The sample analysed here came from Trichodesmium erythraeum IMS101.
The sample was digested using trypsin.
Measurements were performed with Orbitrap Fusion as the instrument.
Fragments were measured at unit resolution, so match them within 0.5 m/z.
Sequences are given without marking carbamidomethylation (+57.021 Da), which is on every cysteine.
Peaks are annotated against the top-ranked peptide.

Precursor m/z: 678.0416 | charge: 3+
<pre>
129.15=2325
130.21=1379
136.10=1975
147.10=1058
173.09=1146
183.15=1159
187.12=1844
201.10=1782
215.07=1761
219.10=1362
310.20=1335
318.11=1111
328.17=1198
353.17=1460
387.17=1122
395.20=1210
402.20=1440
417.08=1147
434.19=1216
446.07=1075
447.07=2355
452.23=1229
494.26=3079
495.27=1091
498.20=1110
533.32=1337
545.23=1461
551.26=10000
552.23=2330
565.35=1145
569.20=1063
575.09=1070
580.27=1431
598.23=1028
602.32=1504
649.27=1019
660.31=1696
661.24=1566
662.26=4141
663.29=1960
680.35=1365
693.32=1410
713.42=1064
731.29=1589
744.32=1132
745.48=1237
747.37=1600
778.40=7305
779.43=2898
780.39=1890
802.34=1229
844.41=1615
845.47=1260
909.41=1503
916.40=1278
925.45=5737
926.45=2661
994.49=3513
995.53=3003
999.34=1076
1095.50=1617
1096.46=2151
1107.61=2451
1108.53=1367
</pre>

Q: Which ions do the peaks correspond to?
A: y1 +K 147.10 | y2 +Y 310.20 | y4 +PS 494.26 | y5 +G 551.26 | y7 +VQ 778.40 | y8 +F 925.45 | y10 +GL 1095.50 | y14^2 745.48 | y17^2 +LSK 909.41 | b2 +VD 215.07 | b3 +L 328.17 | b10 994.49 | b11 +L 1107.61 | y6-NH3 662.26 | a2 187.12 | a4 387.17 | imm(Y) 136.10 | y4 isotope 495.27 | y5 isotope 552.23 | y6-NH3 isotope 663.29 | y7 isotope 779.43 | y8 isotope 926.45 | b11 isotope 1108.53

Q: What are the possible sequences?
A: VDLSKPSPLGLFVQGPSYK
Confidence: 99%

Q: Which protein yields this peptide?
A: Binding-protein-dependent transport systems inner membrane component (Tery_2957, Q110F6), residues 86 to 104.